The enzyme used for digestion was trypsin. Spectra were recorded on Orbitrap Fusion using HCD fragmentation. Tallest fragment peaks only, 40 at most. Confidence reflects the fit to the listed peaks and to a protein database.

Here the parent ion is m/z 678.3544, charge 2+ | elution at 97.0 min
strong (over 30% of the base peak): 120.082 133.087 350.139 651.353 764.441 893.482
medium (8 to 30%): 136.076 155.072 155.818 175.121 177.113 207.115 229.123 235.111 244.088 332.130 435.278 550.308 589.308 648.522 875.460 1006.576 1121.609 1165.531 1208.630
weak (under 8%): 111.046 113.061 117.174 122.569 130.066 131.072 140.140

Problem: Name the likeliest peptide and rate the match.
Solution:
  FSDLEITDFIR (99%)

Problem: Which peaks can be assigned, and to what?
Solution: [(120.082, "imm. F"), (175.121, "y1"), (207.115, "a2"), (229.123, "internal-DL"), (235.111, "b2"), (332.130, "b3-H2O"), (350.139, "b3"), (435.278, "y3"), (550.308, "y4"), (651.353, "y5"), (764.441, "y6"), (893.482, "y7"), (1006.576, "y8"), (1121.609, "y9"), (1208.630, "y10")]